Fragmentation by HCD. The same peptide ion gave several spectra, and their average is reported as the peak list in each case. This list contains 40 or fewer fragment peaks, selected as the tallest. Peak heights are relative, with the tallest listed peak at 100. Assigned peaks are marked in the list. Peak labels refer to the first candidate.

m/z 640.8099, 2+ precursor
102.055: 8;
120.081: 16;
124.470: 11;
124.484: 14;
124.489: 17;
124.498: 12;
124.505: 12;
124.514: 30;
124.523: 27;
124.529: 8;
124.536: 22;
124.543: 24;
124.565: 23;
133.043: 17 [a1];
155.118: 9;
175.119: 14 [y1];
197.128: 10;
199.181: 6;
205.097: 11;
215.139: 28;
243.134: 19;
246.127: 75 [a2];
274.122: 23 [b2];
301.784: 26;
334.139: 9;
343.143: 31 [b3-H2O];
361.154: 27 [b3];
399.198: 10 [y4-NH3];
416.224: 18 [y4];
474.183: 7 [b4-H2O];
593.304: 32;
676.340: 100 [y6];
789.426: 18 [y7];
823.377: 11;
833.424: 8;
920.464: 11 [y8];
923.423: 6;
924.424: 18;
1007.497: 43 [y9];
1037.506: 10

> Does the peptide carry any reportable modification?
Yes, this peptide carries carbamidomethylation on C1.

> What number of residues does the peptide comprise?
11 amino acid residues.

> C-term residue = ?
It is arginine (R).

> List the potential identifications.
C(cam)LSMLPYPSGR
Confidence: confident, 99%